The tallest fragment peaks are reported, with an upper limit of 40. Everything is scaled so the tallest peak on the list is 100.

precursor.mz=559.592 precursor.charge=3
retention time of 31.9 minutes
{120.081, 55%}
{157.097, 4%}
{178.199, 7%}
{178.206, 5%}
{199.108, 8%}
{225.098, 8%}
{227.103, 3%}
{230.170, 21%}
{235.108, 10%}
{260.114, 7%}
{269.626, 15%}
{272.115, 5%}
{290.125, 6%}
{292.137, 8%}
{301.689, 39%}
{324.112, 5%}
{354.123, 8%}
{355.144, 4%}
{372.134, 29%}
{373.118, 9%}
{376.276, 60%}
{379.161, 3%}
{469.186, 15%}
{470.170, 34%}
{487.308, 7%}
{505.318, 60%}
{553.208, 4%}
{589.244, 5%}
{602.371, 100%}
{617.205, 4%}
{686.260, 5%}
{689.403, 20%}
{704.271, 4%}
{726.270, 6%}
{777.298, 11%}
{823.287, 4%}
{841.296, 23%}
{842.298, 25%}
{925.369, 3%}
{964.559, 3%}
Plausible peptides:
* HSM[Oxidation]PPC[Carbamidomethyl]DFSPEK[TMT6plex] | 99%
Modified residues: oxidation on M3, carbamidomethylation on C6 and a TMT 6/10/11-plex tag on K12; Formula: C69[13C]4H110N17[15N]O23S2; Explained intensity: 82%; Backbone bonds with an ion: 9 of 11; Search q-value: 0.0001; Species: Mus musculus; Stretches of unproven order: H1-S2, P5-C6
Ion assignments: 376.276 [y1] | 505.318 [y2] | 602.371 [y3] | 301.689 [y3(2+)] | 689.403 [y4] | 225.098 [b2] | 372.134 [b3] | 469.186 [b4] | 726.270 [b6] | 841.296 [b7] | 487.308 [y2-H2O] | 354.123 [b3-H2O] | 777.298 [b7-CH4SO] | 823.287 [b7-H2O] | 199.108 [int(PE-CO)] | 227.103 [int(PE)] | 235.108 [int(FS)] | 355.144 [int(PPC[Carbamidomethyl])] | 373.118 [int(PC[Carbamidomethyl]D)] | 470.170 [int(PPC[Carbamidomethyl]D)] | 704.271 [int(PPC[Carbamidomethyl]DFS)] | 120.081 [imm(F)] | 230.170 [whole tag]

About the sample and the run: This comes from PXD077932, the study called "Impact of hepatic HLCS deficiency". The sample was sourced from Mus musculus. Recorded for this sample: run type: fraction series; material: liver; genotype: Hlcs floxed; time: 24 h fasted; tmt mix: eGFP-injected control and iCre-injected Hlcs liver knockout; fraction: 5. Protease used: trypsin. Instrument: Orbitrap Fusion Lumos; fragmentation: HCD.